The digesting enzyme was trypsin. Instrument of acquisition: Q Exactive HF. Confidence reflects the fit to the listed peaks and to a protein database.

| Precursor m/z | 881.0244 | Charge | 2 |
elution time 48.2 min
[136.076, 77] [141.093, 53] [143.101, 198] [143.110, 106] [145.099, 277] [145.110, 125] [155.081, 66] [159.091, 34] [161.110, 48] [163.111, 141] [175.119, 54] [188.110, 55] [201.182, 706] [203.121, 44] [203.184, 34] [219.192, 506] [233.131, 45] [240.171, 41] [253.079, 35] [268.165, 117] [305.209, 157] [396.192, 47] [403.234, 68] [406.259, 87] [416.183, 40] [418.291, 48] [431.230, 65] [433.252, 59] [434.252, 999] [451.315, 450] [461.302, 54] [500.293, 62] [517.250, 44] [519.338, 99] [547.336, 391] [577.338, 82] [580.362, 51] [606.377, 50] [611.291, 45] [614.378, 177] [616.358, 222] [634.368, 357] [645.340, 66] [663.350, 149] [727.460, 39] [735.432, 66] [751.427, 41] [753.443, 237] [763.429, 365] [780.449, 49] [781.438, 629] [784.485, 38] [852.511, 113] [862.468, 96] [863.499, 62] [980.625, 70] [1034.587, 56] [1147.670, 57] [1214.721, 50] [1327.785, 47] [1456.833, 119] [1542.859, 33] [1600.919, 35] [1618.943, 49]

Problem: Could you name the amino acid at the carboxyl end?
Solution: Residue: lysine (K).

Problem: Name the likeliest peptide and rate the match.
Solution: (itraq8)-EISFVPGLYK(itraq8) [very high, 99%]

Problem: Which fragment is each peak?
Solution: 434.252 -> b1, 781.438 -> b4, 451.315 -> y1, 547.336 -> b2, 763.429 -> b4-H2O, 634.368 -> b3, 753.443 -> a4, 616.358 -> b3-H2O, 614.378 -> y2, 305.209 -> tag ion, 268.165 -> internal-PGL, 519.338 -> a2, 406.259 -> a1, 136.076 -> imm(Y), 155.081 -> internal-PG, 431.230 -> internal-SFVP, 1147.670 -> b8, 1034.587 -> b7, 606.377 -> a3, 1327.785 -> y9, 727.460 -> y3, 784.485 -> y4

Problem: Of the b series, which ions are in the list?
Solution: b1, b2, b3, b4, b7 and b8.

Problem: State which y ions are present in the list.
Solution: y1, y2, y3, y4 and y9.

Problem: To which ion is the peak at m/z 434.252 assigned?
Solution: m/z 434.252 is assigned as b1, that is, the first residue (E), charge 1+.